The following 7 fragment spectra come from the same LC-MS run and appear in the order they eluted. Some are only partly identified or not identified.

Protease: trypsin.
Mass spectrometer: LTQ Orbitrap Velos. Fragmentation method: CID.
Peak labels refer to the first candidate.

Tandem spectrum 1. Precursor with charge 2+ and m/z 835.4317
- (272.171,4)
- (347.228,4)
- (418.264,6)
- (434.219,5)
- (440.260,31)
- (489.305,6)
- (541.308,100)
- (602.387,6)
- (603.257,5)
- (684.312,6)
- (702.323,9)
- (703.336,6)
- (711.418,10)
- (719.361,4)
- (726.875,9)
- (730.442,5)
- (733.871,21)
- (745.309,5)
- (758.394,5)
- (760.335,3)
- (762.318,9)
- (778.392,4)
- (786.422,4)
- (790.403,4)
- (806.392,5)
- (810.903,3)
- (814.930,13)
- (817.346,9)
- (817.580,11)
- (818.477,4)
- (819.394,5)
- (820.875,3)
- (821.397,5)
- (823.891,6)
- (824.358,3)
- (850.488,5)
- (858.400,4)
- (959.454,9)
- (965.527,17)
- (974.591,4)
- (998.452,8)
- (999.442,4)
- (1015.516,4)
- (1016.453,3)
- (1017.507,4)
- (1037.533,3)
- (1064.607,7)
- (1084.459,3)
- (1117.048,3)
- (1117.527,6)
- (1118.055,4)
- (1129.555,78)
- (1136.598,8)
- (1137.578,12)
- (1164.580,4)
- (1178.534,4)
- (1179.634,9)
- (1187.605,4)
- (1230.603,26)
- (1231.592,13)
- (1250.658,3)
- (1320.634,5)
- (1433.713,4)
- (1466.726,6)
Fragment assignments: {"347.23": "y3", "418.26": "y4", "489.31": "y5", "602.39": "y6", "603.26": "b6", "684.31": "b7-H2O", "702.32": "b7", "733.87": "y14++", "817.35": "b8", "850.49": "y8", "965.53": "y9", "1064.61": "y10", "1179.63": "y11", "1231.59": "b12-H2O", "1250.66": "y12", "1320.63": "b13", "1433.71": "b14", "1466.73": "y14"}
Best candidate: TVTDADVDTFIAALSK selected as M+3
Confidence in the match: 99%
Bonds covered: 11 of 15
Order taken from the database: T1-V2, T3-D4, T9-F10, S15-K16

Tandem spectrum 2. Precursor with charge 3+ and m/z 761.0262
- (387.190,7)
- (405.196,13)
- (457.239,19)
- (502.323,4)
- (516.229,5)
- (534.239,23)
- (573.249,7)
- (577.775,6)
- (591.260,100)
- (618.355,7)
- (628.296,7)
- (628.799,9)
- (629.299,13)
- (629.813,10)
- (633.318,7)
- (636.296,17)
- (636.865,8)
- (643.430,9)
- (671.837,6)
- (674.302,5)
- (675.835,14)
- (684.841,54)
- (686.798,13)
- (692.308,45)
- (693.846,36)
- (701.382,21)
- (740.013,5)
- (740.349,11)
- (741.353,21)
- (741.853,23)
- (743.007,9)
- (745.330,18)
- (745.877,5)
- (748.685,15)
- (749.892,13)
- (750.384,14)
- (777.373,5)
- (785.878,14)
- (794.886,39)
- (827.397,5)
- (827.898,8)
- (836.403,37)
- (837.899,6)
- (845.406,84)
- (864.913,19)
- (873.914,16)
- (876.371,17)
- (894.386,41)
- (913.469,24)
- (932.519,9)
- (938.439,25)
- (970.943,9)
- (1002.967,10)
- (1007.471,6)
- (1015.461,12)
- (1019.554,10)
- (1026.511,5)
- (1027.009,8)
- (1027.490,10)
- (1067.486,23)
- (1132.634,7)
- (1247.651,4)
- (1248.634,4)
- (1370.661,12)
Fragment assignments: {"387.19": "y3-H2O", "405.20": "y3", "516.23": "y4-H2O", "534.24": "y4", "573.25": "y5-H2O", "577.78": "b11-H2O++", "591.26": "y5", "628.30": "b12-H2O++", "628.80": "b12-H2O++ M+1", "629.30": "b12-H2O++ M+2", "636.30": "y11++", "674.30": "y6-H2O", "684.84": "b13-H2O++", "692.31": "y6", "693.85": "b13++", "745.33": "y7-H2O", "794.89": "b15++", "836.40": "b16-H2O++", "845.41": "b16++", "864.91": "b17-H2O++", "873.91": "b17++", "876.37": "y8-H2O", "894.39": "y8", "938.44": "b18++", "970.94": "y18-H2O++", "1002.97": "b19++", "1007.47": "y9", "1027.49": "y19-H2O++", "1067.49": "b20++"}
Best candidate: AHIVDSSPTTYTLMATGEEEK selected as M+1
Confidence in the match: 99%
Bonds covered: 9 of 20
Order taken from the database: A1-T10, Y11-T12, M14-A15

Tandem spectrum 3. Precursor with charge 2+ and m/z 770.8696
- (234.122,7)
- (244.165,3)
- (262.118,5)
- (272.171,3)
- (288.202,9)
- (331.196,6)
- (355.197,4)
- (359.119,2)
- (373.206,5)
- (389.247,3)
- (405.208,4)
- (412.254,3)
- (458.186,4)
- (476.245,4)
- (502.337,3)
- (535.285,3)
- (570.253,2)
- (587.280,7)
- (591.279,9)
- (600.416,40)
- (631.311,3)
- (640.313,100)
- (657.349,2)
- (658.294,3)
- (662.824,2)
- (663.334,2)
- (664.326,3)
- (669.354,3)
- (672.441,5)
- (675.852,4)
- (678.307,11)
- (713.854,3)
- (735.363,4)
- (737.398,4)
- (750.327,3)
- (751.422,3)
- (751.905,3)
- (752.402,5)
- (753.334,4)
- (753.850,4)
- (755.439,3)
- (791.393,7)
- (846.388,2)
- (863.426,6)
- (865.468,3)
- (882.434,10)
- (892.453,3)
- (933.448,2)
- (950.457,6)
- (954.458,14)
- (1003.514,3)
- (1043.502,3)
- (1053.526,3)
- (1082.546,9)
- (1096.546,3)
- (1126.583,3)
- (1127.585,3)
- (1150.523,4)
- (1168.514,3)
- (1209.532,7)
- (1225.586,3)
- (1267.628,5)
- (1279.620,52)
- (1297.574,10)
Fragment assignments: {"244.17": "y2", "331.20": "y3", "359.12": "b3", "458.19": "b4", "535.29": "y5", "640.31": "y12-NH3++", "658.29": "b6", "664.33": "y6", "735.36": "y7", "882.43": "y8", "1082.55": "y10", "1209.53": "b11", "1279.62": "y12-NH3"}
Best candidate: NEDVSIFAEGFSPK selected as M+1
Confidence in the match: 99%
Bonds covered: 8 of 13
Order taken from the database: N1-D3, S5-I6, G10-F11, P13-K14

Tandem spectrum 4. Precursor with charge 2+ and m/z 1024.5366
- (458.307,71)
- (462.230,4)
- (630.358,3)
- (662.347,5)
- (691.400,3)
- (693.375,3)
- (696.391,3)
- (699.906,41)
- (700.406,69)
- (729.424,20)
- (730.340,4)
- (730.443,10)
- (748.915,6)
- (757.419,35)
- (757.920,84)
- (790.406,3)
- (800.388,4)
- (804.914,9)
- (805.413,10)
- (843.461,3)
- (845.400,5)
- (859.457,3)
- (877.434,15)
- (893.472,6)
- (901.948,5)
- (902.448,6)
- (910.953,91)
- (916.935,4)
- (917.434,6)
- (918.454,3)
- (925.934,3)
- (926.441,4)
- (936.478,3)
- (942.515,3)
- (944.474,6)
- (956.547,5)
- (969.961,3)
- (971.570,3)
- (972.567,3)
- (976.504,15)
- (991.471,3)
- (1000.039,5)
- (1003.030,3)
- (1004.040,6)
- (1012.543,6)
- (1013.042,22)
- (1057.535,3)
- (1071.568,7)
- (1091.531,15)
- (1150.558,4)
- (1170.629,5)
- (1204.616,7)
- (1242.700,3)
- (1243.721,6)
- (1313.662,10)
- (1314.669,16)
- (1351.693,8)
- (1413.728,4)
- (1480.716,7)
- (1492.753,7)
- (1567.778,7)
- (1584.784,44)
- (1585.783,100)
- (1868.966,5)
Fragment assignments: {"462.23": "y4", "662.35": "y6", "693.38": "b12++", "696.39": "b6", "790.41": "y7", "804.91": "y14++", "805.41": "y14++ M+1", "843.46": "b7", "877.43": "y8", "893.47": "b16++", "901.95": "y16-H2O++", "902.45": "y16-NH3++", "910.95": "y16++", "956.55": "b8", "976.50": "y9", "1071.57": "b9", "1091.53": "y10", "1170.63": "b10", "1204.62": "y11", "1351.69": "y12", "1480.72": "y13"}
Best candidate: IIPDKEFIDVSQSIAESR selected as M+1
Confidence in the match: 90%
Bonds covered: 12 of 17
Order taken from the database: P3-D4, S13-I14, A15-E16, S17-R18

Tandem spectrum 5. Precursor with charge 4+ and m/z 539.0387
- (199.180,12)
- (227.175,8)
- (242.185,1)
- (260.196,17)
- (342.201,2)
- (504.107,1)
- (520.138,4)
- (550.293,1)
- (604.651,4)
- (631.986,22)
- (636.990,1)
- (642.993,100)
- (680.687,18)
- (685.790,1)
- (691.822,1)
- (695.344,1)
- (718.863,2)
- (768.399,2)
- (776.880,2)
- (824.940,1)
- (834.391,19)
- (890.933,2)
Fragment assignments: {"199.18": "a2", "227.18": "b2", "242.19": "y2-H2O", "260.20": "y2", "342.20": "b3", "550.29": "y14+++", "604.65": "y15+++", "631.99": "b16+++", "642.99": "y16+++", "680.69": "y17+++", "718.86": "y12++", "768.40": "y13++", "824.94": "y14++"}
Best candidate: IIDYLVDEFKKEN[Deamidated]GIDLK
Confidence in the match: 75%
Not ruled out: something else [25%]

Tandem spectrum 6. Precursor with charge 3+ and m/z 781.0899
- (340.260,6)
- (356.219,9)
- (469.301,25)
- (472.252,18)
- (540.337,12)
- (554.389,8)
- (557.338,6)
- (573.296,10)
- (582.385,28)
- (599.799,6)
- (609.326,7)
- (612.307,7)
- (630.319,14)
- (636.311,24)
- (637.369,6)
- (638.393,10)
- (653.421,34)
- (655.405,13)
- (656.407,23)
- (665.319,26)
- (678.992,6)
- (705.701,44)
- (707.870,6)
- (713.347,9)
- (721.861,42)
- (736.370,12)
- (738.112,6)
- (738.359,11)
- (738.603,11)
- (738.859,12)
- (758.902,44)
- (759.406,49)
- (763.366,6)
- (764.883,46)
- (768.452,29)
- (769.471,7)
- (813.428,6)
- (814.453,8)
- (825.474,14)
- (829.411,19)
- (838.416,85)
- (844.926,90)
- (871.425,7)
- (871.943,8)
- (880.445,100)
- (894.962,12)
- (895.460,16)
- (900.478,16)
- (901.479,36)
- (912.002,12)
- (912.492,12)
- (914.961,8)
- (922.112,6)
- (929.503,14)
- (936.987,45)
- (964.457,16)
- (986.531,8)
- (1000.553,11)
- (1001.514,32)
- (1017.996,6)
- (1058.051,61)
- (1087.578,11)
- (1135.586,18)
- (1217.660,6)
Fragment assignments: {"340.26": "b3", "356.22": "int. ILE", "469.30": "b4", "554.39": "a5", "582.39": "b5", "609.33": "y10++", "653.42": "b6", "705.70": "y19+++", "758.90": "y13++", "759.41": "y13++ M+1", "768.45": "b7", "825.47": "b8", "844.93": "y15++", "880.45": "y16++", "936.99": "y17++", "1001.51": "y18++", "1058.05": "y19++", "1217.66": "y10"}
Best candidate: IILELAN[Deamidated]GPTTPEADEILFKR
Confidence in the match: 90%
Bonds covered: 8 of 20
Order taken from the database: P9-T11, P12-R21

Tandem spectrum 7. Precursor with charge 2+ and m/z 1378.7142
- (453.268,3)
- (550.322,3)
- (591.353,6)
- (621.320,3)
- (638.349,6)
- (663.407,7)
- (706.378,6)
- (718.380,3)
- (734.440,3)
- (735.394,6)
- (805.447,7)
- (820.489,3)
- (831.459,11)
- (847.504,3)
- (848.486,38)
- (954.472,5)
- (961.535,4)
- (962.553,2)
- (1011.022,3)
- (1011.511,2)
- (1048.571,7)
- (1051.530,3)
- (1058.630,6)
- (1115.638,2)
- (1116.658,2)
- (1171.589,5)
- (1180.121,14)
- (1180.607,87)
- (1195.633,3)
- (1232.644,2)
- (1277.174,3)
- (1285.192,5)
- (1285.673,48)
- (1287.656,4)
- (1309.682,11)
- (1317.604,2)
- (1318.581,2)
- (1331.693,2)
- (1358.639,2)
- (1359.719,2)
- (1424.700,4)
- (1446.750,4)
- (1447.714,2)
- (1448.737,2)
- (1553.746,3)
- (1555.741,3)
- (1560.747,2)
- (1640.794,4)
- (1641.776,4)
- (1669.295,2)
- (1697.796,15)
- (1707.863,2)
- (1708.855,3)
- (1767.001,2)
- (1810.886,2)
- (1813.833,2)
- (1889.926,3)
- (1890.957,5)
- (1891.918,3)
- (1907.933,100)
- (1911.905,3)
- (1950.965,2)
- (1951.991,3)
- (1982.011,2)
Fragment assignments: {"453.27": "int. IPIQ[Deamidated]", "550.32": "int. PIPIQ[Deamidated]", "591.35": "y5", "663.41": "int. PIPIQ[Deamidated]I", "706.38": "y6", "718.38": "b7-NH3", "735.39": "b7", "805.45": "y7", "820.49": "a8", "831.46": "b8-NH3", "848.49": "b8", "954.47": "y18++", "961.54": "y9", "1011.02": "y19++", "1048.57": "y10", "1058.63": "b10", "1115.64": "b11", "1171.59": "y22-H2O++", "1180.61": "y22++", "1195.63": "y11", "1277.17": "y24-NH3++", "1285.67": "y24++", "1309.68": "y12", "1424.70": "y13", "1446.75": "b14", "1553.75": "y14", "1640.79": "y15", "1697.80": "y16", "1707.86": "b16", "1708.86": "b16 M+1", "1810.89": "y17", "1889.93": "y18-H2O", "1907.93": "y18", "1950.97": "b19"}
Best candidate: ANPIPIQ[Deamidated]IPIGSEDNFSGVVDLVTMK selected as M+1
Confidence in the match: 60%
Not ruled out: AN[Deamidated]PIPIQIPIGSEDNFSGVVDLVTMK selected as M+1 [30%]